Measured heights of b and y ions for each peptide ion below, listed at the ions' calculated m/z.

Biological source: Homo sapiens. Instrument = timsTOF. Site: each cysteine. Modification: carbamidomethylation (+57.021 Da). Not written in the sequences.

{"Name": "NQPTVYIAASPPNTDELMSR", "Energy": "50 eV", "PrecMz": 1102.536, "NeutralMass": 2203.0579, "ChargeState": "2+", "mz": [540.278, 750.345, 816.425, 851.393, 887.462, 958.499, 965.436, 1045.531, 1159.541, 1246.573, 1388.647], "rel_int": [79, 93, 73, 57, 52, 33, 100, 18, 63, 50, 65], "ion": ["b5", "y6", "b7", "y7", "b8", "b9", "y8", "b10", "y10", "y11", "y13"]}

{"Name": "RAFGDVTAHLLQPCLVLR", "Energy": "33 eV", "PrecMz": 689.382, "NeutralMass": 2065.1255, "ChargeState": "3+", "mz": [478.241, 534.783, 547.262, 757.439, 760.443, 818.416, 885.497, 998.582, 1111.666, 1248.724], "rel_int": [63, 99, 47, 100, 76, 47, 22, 32, 16, 39], "ion": ["b9^2", "b10^2", "b5", "y6", "y13^2", "b8", "y7", "y8", "y9", "y10"]}

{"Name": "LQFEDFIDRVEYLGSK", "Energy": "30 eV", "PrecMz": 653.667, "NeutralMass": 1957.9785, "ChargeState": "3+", "mz": [291.166, 389.218, 518.261, 533.780, 567.314, 663.856, 696.356, 721.370, 780.356, 785.891, 859.425, 923.455, 1066.553], "rel_int": [30, 19, 34, 39, 23, 45, 14, 100, 28, 35, 67, 44, 16], "ion": ["y3", "b3", "b4", "y9^2", "y5", "y11^2", "y6", "y12^2", "b6", "y13^2", "y14^2", "y15^2", "y9"]}